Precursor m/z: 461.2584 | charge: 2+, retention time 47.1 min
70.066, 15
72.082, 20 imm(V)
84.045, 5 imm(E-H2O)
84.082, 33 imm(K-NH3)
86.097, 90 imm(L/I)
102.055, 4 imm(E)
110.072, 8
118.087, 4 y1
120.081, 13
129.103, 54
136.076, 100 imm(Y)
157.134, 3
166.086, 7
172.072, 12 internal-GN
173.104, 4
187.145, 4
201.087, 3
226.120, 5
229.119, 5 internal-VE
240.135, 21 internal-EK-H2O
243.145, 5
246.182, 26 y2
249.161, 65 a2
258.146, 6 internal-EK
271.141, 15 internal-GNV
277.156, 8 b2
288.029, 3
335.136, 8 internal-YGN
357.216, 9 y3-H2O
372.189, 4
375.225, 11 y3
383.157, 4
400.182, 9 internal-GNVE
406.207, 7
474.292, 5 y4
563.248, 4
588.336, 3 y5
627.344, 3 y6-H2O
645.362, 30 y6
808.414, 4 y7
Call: LYGNVEKV
Reliability: 0.99
Formula: C42H68N10O13 | Calculated monoisotopic mass: 920.4967 Da | Share of listed intensity explained: 78% | Backbone bonds with an ion: 7 of 7 | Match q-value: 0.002 | Order taken from the database: none

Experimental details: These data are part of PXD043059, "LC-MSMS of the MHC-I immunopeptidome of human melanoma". In terms of species, the sample is from Homo sapiens. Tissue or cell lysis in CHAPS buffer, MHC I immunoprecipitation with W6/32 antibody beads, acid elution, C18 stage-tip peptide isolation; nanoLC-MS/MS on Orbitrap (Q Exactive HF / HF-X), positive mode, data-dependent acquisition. Sample conditions: extract: MHC class I immunoprecipitated peptides. Note that the peptides were measured with no protease digestion.